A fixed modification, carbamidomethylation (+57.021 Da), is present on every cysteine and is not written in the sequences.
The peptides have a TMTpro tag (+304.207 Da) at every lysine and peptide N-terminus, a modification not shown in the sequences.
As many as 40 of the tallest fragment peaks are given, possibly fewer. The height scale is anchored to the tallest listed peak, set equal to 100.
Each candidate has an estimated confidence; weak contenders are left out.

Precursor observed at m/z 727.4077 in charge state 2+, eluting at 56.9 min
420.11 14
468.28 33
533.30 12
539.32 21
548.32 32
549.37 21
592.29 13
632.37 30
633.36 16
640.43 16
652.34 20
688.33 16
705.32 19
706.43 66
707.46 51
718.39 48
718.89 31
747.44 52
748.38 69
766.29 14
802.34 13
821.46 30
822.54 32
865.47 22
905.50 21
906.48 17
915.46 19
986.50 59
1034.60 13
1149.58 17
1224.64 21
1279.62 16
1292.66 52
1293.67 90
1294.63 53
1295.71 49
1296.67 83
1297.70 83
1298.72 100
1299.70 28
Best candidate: YALNVTQNAR
Confidence in the match: 99%
Modified residues: only the fixed ones
Formula: C57[13C]7H105N17[15N]2O19
Backbone bonds with an ion: 6 of 9
Source protein: Vanadium chloroperoxidase (KY5_2585c, A0A291Q7Z3)
Protein positions: 289-298
Protein's organism: Streptomyces formicae
Order not fixed by the main ion series: T6-A9
Assignments: {"468.28": "b1+", "539.32": "b2+", "652.34": "b3+", "688.33": "y6+", "718.39": "parent-H2O++", "748.38": "b4-H2O+", "766.29": "b4+", "802.34": "y7+", "865.47": "b5+", "915.46": "y8+", "986.50": "y9+", "1279.62": "b9+"}

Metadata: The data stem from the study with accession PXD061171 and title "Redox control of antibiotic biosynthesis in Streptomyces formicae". Species of origin: Streptomyces formicae. Sample conditions: material: whole-cell biomass; medium: SFM agar; time: 5 days growth. Enzyme used for proteolysis: trypsin. Spectra were acquired by CID fragmentation; the instrument was Orbitrap Eclipse. Fragment m/z values are accurate only to about 0.5.